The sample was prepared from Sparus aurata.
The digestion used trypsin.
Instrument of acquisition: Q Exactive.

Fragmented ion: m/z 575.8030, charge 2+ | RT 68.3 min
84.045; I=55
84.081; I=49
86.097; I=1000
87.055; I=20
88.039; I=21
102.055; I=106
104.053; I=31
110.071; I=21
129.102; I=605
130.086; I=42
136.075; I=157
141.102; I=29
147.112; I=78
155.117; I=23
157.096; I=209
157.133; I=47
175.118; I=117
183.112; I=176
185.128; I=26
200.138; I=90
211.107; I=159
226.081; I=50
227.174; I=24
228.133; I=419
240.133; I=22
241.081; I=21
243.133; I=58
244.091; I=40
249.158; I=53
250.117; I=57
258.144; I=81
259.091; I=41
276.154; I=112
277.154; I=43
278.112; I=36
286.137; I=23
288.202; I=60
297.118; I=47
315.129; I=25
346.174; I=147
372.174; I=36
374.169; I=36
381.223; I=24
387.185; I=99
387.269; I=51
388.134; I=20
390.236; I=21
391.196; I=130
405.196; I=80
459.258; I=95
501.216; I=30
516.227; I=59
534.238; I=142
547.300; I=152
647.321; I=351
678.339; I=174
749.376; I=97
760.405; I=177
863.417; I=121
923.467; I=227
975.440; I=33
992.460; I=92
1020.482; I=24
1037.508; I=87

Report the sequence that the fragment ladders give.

The precursor is at m/z 575.8030, its charge is 2+, and its neutral mass is 1149.591 Da.

The y ladder begins at 19.018 (water plus a proton) and is read from the C-terminus:
y1 147.112: +128.094 = K
y2 276.154: +129.042 = E
y3 405.196: +129.042 = E
y4 534.238: +129.042 = E
y5 647.321: +113.083 = L/I
y6 760.405: +113.084 = L/I
y7 923.467: +163.062 = Y
y8 1037.508: +114.041 = N
Gap between the last y ion and the whole peptide (MH+): 113.09 = L/I

b series, read from the N-terminus, beginning at a proton (1.007):
b2 228.133: +227.126 = tentatively A + R, or L/I + N, or Q + V, order unknown
b3 391.196: +163.063 = Y

matched_peptide = LNYLLEEEK; calculated_mass = 1149.592 Da. The mass differences alone cannot distinguish L from I.

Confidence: confident
Fragment annotation:
147.11 y1+
276.15 y2+
405.20 y3+
534.24 y4+
647.32 y5+
760.41 y6+
923.47 y7+
1037.51 y8+
228.13 b2+
391.20 b3+
129.10 y1-H2O+
130.09 y1-NH3+
258.14 y2-H2O+
387.19 y3-H2O+
516.23 y4-H2O+
1020.48 y8-NH3+
211.11 b2-NH3+
374.17 b3-NH3+
200.14 a2+
227.17 LL internal
241.08 EE-H2O internal
243.13 LE internal
249.16 YL-CO internal
250.12 NY-CO internal
259.09 EE internal
277.15 YL internal
278.11 NY internal
372.17 LEE internal
388.13 EEE internal
390.24 YLL internal
501.22 LEEE internal
84.05 immonium E-H2O
84.08 immonium K-NH3
86.10 immonium L/I
87.06 immonium N
102.06 immonium E
136.08 immonium Y
Probable second peptide in the scan: GVENAMC(+57.02)VLR (2+), giving b2+ 157.10, y1+ 175.12, b3+ 286.14, y2+ 288.20, y3+ 387.27, y4+ 547.30, y5+ 678.34, y6+ 749.38, y7+ 863.42, y8+ 992.46